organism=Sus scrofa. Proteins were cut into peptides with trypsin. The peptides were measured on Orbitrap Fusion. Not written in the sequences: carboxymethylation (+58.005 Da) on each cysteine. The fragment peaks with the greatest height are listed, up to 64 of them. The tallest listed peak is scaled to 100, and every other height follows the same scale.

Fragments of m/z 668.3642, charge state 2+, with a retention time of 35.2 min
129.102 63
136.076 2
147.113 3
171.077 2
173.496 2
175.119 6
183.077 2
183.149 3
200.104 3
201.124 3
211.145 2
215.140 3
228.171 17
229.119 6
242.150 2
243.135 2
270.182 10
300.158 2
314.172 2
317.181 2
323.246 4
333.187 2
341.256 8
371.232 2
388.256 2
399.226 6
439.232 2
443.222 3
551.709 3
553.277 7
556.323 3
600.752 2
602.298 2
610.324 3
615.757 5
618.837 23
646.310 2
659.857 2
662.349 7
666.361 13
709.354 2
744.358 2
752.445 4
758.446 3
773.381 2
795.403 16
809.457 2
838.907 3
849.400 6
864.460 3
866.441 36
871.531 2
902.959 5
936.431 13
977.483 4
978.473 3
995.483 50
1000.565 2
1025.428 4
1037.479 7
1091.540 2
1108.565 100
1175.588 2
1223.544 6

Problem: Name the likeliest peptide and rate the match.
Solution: VKLEAEINTYR - high, 99%

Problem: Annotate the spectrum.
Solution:
136.076 → Imm-Y
175.119 → y1
211.145 → b2-NH3
215.140 → int(LE-CO)
228.171 → b2
243.135 → int(LE)
314.172 → int(LEA)
323.246 → b3-H2O
341.256 → b3
371.232 → int(KLE)
439.232 → y3
553.277 → y4
610.324 → y10-NH3²⁺
618.837 → y10²⁺
659.857 → p-NH3²⁺
666.361 → y5
795.403 → y6
866.441 → y7
977.483 → y8-H2O
995.483 → y8
1091.540 → y9-NH3
1108.565 → y9